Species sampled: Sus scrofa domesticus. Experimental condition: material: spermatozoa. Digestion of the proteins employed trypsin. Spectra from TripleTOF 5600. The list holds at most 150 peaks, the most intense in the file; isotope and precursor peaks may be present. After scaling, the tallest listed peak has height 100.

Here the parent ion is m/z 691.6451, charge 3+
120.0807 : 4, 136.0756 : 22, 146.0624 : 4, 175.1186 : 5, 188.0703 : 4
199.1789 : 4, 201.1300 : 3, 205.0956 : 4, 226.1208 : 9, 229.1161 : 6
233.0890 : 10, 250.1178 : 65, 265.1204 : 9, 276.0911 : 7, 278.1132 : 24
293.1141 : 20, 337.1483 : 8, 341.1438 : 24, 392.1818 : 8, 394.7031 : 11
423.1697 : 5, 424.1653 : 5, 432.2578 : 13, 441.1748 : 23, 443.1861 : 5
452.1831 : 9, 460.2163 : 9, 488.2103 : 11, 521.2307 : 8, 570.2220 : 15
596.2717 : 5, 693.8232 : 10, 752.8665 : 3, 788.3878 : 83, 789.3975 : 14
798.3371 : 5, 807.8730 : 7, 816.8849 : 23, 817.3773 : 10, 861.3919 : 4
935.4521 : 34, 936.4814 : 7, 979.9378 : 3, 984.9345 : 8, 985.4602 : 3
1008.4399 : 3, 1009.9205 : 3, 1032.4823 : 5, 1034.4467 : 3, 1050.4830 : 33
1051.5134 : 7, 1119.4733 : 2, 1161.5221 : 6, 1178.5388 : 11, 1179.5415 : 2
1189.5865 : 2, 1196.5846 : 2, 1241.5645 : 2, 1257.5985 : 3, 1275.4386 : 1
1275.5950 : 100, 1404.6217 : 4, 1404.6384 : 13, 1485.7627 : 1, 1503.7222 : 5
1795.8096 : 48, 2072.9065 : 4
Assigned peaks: 120.0807 = imm(F) | 136.0756 = imm(Y) | 175.1186 = y1 | 229.1161 = int EV | 250.1178 = a2 | 265.1204 = int YE-28 | 278.1132 = b2 | 293.1141 = int YE | 341.1438 = int PQD | 392.1818 = int YEV | 394.7031 = y7^2+ | 423.1697 = b3-18 | 432.2578 = y3 | 441.1748 = b3 | 488.2103 = int PQDF | 570.2220 = b4 | 693.8232 = y12-18^2+ | 788.3878 = y7 | 789.3975 = y7 isotope | 798.3371 = b6 | 807.8730 = y14-18^2+ | 816.8849 = y14^2+ | 935.4521 = y8 | 979.9378 = y16^2+ | 1032.4823 = y9-18 | 1050.4830 = y9 | 1161.5221 = y10-17 | 1178.5388 = y10 | 1179.5415 = y10 isotope | 1257.5985 = y11-18 | 1275.5950 = y11 | 1404.6384 = y12 | 1503.7222 = y13 | 1795.8096 = y15 | 2072.9065 = precursor
Assignment: NYYEVEPQDFPGSDKER (confidence 0.99)
Modified residues: none
Chemical formula: C91H129N23O33
Mass error: +0.6 ppm
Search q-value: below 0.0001
Neutral mass: 2071.913 Da
Order taken from the database: P11-D14, K15-E16